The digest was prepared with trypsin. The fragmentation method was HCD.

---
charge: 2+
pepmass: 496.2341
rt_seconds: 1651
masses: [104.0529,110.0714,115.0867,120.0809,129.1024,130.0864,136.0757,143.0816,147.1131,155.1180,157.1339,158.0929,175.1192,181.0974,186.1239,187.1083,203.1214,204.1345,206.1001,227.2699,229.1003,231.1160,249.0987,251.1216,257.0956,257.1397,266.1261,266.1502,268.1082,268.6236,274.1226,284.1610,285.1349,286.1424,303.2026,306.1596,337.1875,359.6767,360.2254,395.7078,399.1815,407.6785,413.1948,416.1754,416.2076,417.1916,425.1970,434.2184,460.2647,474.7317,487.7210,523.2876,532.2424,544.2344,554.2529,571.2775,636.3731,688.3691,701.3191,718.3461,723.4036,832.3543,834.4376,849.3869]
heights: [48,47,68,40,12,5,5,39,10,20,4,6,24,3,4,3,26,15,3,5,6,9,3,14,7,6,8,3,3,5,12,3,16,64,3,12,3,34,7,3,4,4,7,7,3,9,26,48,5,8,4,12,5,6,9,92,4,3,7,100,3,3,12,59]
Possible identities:
#1 (carb)-VMFHQMR (probable, 90%)
Formula: C42H66N14O10S2 | Error: +0.9 ppm | Share of listed intensity explained: 77% | Backbone bonds with an ion: 6 of 6
Peak identities: [(175.1192, "y1"), (306.1596, "y2"), (434.2184, "y3"), (571.2775, "y4"), (286.1424, "y4^2"), (718.3461, "y5"), (359.6767, "y5^2"), (849.3869, "y6"), (425.1970, "y6^2"), (143.0816, "b1"), (274.1226, "b2"), (158.0929, "y1-NH3"), (416.2076, "y3-H2O"), (417.1916, "y3-NH3"), (554.2529, "y4-NH3"), (701.3191, "y5-NH3"), (832.3543, "y6-NH3"), (115.0867, "a1"), (487.7210, "precursor-NH3^2"), (257.1397, "int. FH-CO"), (266.1261, "int. HQ"), (285.1349, "int. FH"), (413.1948, "int. FHQ"), (416.1754, "int. MFH"), (544.2344, "int. MFHQ"), (104.0529, "immonium M"), (110.0714, "immonium H"), (120.0809, "immonium F")]